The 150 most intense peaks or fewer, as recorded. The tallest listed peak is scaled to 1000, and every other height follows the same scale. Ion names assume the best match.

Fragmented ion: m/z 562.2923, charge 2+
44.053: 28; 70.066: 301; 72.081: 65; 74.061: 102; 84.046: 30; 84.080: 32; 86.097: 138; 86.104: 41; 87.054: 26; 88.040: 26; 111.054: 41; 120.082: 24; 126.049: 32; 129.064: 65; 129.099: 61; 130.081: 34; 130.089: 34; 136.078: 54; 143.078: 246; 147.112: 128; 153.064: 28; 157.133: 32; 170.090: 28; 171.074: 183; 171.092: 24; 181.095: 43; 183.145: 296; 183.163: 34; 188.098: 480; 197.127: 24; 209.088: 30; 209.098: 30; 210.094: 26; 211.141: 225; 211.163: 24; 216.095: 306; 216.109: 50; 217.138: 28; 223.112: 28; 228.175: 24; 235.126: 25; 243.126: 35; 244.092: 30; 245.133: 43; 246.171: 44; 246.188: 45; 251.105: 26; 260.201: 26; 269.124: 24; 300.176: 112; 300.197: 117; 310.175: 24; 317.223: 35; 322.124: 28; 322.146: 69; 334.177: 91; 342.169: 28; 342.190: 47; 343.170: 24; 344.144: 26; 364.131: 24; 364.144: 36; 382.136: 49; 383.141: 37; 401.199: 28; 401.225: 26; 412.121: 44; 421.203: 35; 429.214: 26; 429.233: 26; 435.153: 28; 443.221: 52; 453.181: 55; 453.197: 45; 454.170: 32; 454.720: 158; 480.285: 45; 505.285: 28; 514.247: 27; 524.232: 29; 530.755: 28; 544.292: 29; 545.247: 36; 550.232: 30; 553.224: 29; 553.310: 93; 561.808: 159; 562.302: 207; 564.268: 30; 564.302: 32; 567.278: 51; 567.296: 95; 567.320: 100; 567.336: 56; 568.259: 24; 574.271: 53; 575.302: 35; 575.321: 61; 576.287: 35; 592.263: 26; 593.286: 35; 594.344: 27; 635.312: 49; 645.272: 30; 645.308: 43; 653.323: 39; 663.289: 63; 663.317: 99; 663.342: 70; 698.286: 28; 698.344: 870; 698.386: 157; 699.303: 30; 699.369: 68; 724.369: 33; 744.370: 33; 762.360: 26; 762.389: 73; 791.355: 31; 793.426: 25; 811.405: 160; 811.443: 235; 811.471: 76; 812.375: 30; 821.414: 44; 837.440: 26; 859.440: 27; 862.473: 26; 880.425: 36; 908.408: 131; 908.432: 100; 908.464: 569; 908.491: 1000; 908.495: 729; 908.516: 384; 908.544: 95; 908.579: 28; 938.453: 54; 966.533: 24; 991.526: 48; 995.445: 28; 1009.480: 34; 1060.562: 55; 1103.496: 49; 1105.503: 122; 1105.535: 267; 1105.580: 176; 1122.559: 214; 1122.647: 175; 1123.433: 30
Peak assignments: y8 at 908.491, y6 at 698.344, a2 at 188.098, b2 at 216.095, Imm-P at 70.066, y7 at 811.443, p^2 at 562.302, Imm-L/I at 86.097, y1 at 147.112, y3-17 at 300.197, Imm-T at 74.061, y5 at 567.320, PIMSYA internal at 663.317, p-18^2 at 553.310, YAV internal at 334.177, SYA internal at 322.146, Imm-V at 72.081, MSYA internal at 453.181, Imm-Y at 136.078, y9-18 at 991.526, PIM internal at 342.190, y2 at 246.188, y4 at 480.285, y3 at 317.223, y1-17 at 130.089, Imm-K-17 at 84.080, y9^2 at 505.285, a1 at 87.054, PIMS internal at 429.214, y7-18 at 793.426, y2-18 at 228.175
Shortlist:
1) NTPIMSYAVK, probability 99%
Precursor error: -3.8 ppm | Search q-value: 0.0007 | Protein: Delta-aminolevulinic acid dehydratase (Lreu_1701, A5VM66) | Organism: Limosilactobacillus reuteri | Observed mass: 1122.570 Da | Order not shown by the fragments: none

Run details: Cells removed by repeated centrifugation and 0.45 µm filtration; vesicles pelleted by ultracentrifugation. Pellets lysed by pressure in n-propanol/ammonium bicarbonate; pressure-cycling trypsin digestion; C18 nano-LC 180 min gradient, TripleTOF 5600 data-dependent MS/MS. The sample: organism: Lactobacillus reuteri; strain: ATCC 23272; material: cell pellet; time: 60 h growth; medium: MRS broth, anaerobic. Digestion enzyme: trypsin. The spectra were recorded on TripleTOF 5600.